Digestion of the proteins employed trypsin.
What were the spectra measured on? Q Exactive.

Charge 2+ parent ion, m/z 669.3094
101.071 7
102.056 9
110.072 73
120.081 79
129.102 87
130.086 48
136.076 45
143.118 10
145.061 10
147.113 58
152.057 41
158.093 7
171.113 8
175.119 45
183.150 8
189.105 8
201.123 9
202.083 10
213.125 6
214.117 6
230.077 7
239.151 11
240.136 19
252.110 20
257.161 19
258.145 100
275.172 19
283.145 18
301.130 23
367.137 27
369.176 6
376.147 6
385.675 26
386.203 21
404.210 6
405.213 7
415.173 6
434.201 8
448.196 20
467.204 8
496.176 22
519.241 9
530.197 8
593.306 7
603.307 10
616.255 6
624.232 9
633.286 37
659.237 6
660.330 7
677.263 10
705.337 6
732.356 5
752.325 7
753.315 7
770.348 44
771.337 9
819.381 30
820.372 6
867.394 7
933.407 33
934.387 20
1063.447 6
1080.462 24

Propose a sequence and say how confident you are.
SGIFYHNDEQK
Confidence: very strong, 99%
Alternative assignments: none close

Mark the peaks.
b3+ = 258.145, y1-H2O+ = 129.102, imm(F) = 120.081, imm(H) = 110.072, y1+ = 147.113, y1-NH3+ = 130.086, imm(Y) = 136.076, y6+ = 770.348, y5+ = 633.286, y7+ = 933.407, b7+ = 819.381, int. HND = 367.137, y6++ = 385.675, int. YH = 301.130, int. HNDE = 496.176, y3-H2O+ = 386.203, int. HN = 252.110, int. FYH = 448.196, y2+ = 275.172, y2-H2O+ = 257.161, b3-H2O+ = 240.136, b2+ = 145.061, int. ND-CO = 202.083, int. GI-CO = 143.118, y4+ = 519.241, imm(E) = 102.056, int. YHND = 530.197, int. GI = 171.113, y7++ = 467.204, int. ND = 230.077, y6-NH3+ = 753.315, imm(Q) = 101.071, b4+ = 405.213, y6-H2O+ = 752.325, b9+ = 1063.447, y5-NH3+ = 616.255, int. YHN = 415.173, b6+ = 705.337, y3+ = 404.210